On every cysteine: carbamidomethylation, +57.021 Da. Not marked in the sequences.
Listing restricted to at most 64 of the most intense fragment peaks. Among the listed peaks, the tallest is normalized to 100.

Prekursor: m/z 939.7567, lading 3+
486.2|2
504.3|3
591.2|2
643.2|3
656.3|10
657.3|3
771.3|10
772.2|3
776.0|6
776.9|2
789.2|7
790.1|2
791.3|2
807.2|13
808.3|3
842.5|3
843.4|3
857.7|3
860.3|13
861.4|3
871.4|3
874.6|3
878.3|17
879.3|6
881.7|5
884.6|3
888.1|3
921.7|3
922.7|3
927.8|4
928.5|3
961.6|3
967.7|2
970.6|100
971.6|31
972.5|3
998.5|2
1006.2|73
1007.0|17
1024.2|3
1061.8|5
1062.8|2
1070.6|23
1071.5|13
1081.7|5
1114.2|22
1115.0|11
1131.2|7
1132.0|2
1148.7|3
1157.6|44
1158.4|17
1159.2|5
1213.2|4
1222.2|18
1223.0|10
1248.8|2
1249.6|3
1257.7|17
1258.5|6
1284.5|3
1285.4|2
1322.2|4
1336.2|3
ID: SSEAESSEAPEYDEHVWLDPQNAVK 99%
Modified residues: none | Formula: C121H177N31O47 | Theoretical neutral mass: 2816.2413 Da | Backbone bonds with an ion: 13 of 24 | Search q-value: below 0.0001 | Precursor neutral mass: 2816.248 Da
Marked peaks: [(970.6, "y_16^2"), (1006.2, "y_17^2"), (1157.6, "y_20^2"), (1070.6, "y_9 or y_18^2"), (1114.2, "y_19^2"), (1222.2, "y_21^2"), (878.3, "b_9"), (1257.7, "y_22^2"), (860.3, "b_9-H2O"), (807.2, "b_8"), (656.3, "y_6"), (771.3, "y_7"), (789.2, "b_8-H2O"), (879.3, "b_9 isotope"), (776.0, "y_13^2"), (1322.2, "y_23^2"), (884.6, "y_8"), (861.4, "b_9-H2O isotope"), (808.3, "b_8 isotope"), (772.2, "y_7 isotope"), (874.6, "b_16^2"), (1336.2, "b_24^2"), (657.3, "y_6 isotope"), (504.3, "b_5"), (790.1, "b_8-H2O isotope"), (486.2, "b_5-H2O"), (591.2, "b_6")]

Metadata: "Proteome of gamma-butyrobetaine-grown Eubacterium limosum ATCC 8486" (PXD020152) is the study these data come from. In terms of species, the sample is from Eubacterium limosum. The sample: strain: ATCC 8486; genome: CP019962.1; material: cells; treatment: gamma-butyrobetaine as growth substrate; dose: 50 mM; medium: defined anaerobic low salt medium. The proteins had been digested by trypsin. Mass spectrometer used: Orbitrap Fusion. MS2 resolution: low (0.5 m/z tolerance).